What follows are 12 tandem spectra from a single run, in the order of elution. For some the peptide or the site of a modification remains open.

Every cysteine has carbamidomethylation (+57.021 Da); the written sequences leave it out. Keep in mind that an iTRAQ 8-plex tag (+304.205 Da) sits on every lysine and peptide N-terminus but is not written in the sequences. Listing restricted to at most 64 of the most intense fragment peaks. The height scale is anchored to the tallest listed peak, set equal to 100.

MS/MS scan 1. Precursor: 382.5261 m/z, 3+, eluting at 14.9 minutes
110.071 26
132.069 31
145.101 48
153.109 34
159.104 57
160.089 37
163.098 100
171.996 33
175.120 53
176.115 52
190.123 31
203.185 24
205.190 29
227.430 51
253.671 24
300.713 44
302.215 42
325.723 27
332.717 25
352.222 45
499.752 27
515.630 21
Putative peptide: none found

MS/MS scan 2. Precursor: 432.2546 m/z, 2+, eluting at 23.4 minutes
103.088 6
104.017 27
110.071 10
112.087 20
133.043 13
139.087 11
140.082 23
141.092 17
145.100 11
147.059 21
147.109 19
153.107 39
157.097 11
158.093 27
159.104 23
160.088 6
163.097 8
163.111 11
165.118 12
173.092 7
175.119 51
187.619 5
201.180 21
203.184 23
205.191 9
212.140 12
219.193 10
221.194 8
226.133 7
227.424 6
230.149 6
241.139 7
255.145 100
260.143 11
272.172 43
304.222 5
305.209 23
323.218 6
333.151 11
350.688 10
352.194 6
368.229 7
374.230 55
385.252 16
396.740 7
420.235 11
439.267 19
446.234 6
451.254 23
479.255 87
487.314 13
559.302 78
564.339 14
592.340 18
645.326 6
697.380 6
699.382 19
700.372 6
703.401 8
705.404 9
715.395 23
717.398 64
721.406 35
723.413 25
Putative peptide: unassigned

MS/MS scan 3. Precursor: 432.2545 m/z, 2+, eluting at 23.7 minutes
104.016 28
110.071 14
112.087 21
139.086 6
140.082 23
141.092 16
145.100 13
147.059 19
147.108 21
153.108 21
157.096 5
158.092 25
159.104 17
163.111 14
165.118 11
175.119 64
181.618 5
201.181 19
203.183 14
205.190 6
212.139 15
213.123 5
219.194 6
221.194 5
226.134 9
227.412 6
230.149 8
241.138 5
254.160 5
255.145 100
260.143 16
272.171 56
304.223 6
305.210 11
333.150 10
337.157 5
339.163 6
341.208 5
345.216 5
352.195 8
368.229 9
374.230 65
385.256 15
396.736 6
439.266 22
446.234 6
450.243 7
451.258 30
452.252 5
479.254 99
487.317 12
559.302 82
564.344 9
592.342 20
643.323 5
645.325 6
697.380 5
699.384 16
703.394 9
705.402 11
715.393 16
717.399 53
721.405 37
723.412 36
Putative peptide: no reliable match

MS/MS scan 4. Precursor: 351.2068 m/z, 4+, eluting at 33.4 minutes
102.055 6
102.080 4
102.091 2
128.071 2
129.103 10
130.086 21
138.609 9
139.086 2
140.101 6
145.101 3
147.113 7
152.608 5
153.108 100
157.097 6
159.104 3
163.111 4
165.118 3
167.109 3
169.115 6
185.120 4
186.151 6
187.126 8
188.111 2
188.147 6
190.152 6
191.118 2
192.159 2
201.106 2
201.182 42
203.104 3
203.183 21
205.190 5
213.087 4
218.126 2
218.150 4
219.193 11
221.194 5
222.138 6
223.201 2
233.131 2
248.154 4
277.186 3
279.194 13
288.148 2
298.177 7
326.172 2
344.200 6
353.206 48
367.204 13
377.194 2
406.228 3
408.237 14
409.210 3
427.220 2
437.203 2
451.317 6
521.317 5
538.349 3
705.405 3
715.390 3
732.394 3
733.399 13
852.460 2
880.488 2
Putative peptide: no reliable match

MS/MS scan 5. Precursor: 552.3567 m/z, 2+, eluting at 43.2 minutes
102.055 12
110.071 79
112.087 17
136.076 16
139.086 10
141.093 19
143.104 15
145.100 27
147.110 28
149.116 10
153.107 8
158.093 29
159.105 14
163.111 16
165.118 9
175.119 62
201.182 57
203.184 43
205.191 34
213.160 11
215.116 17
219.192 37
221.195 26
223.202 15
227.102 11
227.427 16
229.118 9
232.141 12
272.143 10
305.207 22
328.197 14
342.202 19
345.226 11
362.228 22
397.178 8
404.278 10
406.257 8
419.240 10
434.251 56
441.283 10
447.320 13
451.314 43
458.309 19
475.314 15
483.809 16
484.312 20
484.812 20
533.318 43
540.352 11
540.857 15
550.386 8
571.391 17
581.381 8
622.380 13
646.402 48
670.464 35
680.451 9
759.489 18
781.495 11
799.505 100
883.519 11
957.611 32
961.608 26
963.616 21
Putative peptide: EVLLLGR [0.90]
Precursor mass error: -2.6 ppm
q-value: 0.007
Peak labels:
102.055 12 imm. E
110.071 79 ?
112.087 17 imm. R-NH3
136.076 16 ?
139.086 10 ?
141.093 19 ?
143.104 15 ?
145.100 27 ?
147.110 28 ?
149.116 10 ?
153.107 8 ?
158.093 29 y1-NH3
159.105 14 ?
163.111 16 ?
165.118 9 ?
175.119 62 y1
201.182 57 ?
203.184 43 ?
205.191 34 ?
213.160 11 ?
215.116 17 y2-NH3
219.192 37 ?
221.195 26 ?
223.202 15 ?
227.102 11 ?
227.427 16 ?
229.118 9 ?
232.141 12 y2
272.143 10 ?
305.207 22 ?
328.197 14 y3-NH3
342.202 19 ?
345.226 11 y3
362.228 22 ?
397.178 8 ?
404.278 10 ?
406.257 8 a1
419.240 10 ?
434.251 56 b1
441.283 10 y4-NH3
447.320 13 ?
451.314 43 ?
458.309 19 y4
475.314 15 ?
483.809 16 ?
484.312 20 ?
484.812 20 ?
533.318 43 b2
540.352 11 ?
540.857 15 ?
550.386 8 ?
571.391 17 y5
581.381 8 ?
622.380 13 ?
646.402 48 b3
670.464 35 y6
680.451 9 ?
759.489 18 b4
781.495 11 ?
799.505 100 ?
883.519 11 ?
957.611 32 ?
961.608 26 ?
963.616 21 ?

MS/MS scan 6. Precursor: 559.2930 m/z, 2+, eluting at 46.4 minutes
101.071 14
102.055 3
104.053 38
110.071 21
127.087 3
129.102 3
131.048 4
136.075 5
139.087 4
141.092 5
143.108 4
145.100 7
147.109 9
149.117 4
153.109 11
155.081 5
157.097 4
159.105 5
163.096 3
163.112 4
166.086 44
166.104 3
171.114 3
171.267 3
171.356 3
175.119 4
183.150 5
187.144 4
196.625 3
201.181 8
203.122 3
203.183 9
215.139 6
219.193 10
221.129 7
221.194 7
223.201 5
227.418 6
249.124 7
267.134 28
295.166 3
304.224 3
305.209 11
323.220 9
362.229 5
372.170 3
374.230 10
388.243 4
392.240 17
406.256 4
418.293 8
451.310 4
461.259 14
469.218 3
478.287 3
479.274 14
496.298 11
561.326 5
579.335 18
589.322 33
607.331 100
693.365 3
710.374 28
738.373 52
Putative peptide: not identified

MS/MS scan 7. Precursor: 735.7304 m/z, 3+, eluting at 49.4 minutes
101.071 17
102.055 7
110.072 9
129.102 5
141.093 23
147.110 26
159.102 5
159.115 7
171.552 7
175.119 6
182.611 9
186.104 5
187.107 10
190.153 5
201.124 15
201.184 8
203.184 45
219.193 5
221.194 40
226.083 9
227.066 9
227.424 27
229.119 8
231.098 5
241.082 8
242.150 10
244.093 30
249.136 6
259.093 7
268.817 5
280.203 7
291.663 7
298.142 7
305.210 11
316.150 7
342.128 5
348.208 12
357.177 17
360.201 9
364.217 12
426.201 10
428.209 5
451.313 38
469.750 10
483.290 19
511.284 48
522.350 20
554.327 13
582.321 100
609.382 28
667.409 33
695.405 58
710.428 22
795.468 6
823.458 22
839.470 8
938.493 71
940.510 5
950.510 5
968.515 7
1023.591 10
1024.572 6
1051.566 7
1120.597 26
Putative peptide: no confident match

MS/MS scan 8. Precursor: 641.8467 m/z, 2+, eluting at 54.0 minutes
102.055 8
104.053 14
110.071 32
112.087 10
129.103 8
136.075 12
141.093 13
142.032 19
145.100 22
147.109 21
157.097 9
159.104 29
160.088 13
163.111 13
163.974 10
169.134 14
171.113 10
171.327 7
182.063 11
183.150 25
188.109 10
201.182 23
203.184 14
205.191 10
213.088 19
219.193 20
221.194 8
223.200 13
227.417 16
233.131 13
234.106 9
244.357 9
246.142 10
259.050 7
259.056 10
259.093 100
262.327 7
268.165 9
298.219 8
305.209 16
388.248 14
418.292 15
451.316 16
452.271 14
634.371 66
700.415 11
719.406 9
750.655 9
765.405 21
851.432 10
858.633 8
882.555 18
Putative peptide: no reliable match

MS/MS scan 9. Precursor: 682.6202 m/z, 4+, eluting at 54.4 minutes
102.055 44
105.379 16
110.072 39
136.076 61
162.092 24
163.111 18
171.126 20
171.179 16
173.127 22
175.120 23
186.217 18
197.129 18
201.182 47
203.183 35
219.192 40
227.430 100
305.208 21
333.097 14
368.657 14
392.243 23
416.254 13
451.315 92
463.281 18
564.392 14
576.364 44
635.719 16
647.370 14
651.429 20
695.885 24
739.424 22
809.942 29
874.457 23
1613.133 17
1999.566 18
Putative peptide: SLAYLTAATHGLDEEAESLK [0.90]
Precursor mass error: -2.6 ppm
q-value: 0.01
Peak labels:
102.055 44 imm. E
105.379 16 ?
110.072 39 imm. H
136.076 61 imm. Y
162.092 24 ?
163.111 18 ?
171.126 20 ?
171.179 16 ?
173.127 22 ?
175.120 23 ?
186.217 18 ?
197.129 18 ?
201.182 47 ?
203.183 35 ?
219.192 40 ?
227.430 100 ?
305.208 21 ?
333.097 14 ?
368.657 14 ?
392.243 23 b1
416.254 13 ?
451.315 92 y1
463.281 18 ?
564.392 14 y2
576.364 44 b3
635.719 16 ?
647.370 14 ?
651.429 20 y3
695.885 24 b11(2+)
739.424 22 b4
809.942 29 b13(2+)
874.457 23 b14(2+)
1613.133 17 ?
1999.566 18 ?

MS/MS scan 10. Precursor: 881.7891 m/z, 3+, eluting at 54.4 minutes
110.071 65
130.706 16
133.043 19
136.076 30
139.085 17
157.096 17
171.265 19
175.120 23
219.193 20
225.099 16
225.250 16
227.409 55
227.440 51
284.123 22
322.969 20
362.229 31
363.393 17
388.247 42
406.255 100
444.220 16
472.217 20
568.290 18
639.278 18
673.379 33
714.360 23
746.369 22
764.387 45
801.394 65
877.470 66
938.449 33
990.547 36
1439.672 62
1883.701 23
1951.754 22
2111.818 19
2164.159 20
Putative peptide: TPTCLLLTPEGAFHSFGYTAR [0.90]
Precursor mass error: -0.6 ppm
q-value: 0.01
Protein match: Heat shock protein family A (Hsp70) member 12B (HSPA12B, A0A8C2QV35)
Peak labels:
110.071 65 imm. H
130.706 16 ?
133.043 19 imm. C(cam)
136.076 30 imm. Y
139.085 17 ?
157.096 17 ?
171.265 19 ?
175.120 23 y1
219.193 20 ?
225.099 16 internal-HS
225.250 16 ?
227.409 55 ?
227.440 51 ?
284.123 22 internal-PEG
322.969 20 ?
362.229 31 ?
363.393 17 ?
388.247 42 ?
406.255 100 b1
444.220 16 ?
472.217 20 ?
568.290 18 ?
639.278 18 ?
673.379 33 ?
714.360 23 y6
746.369 22 b4-H2O
764.387 45 b4
801.394 65 y7
877.470 66 b5
938.449 33 y8
990.547 36 b6
1439.672 62 y13
1883.701 23 ?
1951.754 22 ?
2111.818 19 ?
2164.159 20 ?

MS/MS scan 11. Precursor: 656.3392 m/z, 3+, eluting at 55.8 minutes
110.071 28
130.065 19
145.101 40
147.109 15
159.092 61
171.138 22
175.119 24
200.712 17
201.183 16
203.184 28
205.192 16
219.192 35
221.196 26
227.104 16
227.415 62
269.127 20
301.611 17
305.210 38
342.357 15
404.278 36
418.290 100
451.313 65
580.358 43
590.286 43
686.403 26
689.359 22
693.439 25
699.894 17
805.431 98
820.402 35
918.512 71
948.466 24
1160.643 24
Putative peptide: IPGNWFQMVSAQER [0.95]
Precursor mass error: -4.1 ppm
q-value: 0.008
Protein match: Filamin C (FLNC, A0A452FH25)
Peak labels:
110.071 28 ?
130.065 19 ?
145.101 40 ?
147.109 15 ?
159.092 61 imm. W
171.138 22 ?
175.119 24 y1
200.712 17 ?
201.183 16 ?
203.184 28 ?
205.192 16 ?
219.192 35 ?
221.196 26 ?
227.104 16 ?
227.415 62 ?
269.127 20 ?
301.611 17 ?
305.210 38 ?
342.357 15 ?
404.278 36 ?
418.290 100 b1
451.313 65 ?
580.358 43 ?
590.286 43 y5
686.403 26 b4
689.359 22 y6
693.439 25 ?
699.894 17 ?
805.431 98 ?
820.402 35 y7
918.512 71 ?
948.466 24 y8
1160.643 24 ?

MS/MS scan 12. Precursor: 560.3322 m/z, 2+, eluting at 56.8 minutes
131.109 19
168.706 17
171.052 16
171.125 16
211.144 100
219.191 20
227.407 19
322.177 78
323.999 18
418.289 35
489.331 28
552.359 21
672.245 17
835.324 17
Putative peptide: none found

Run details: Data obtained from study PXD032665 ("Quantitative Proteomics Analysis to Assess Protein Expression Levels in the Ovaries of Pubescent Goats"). The sample under study is from Capra hircus. Conditions of this sample: strain: Anhui white goat; material: ovary; itraq mix: prepubertal and pubertal ovaries. Enzyme: trypsin. Spectrometer: Q Exactive HF.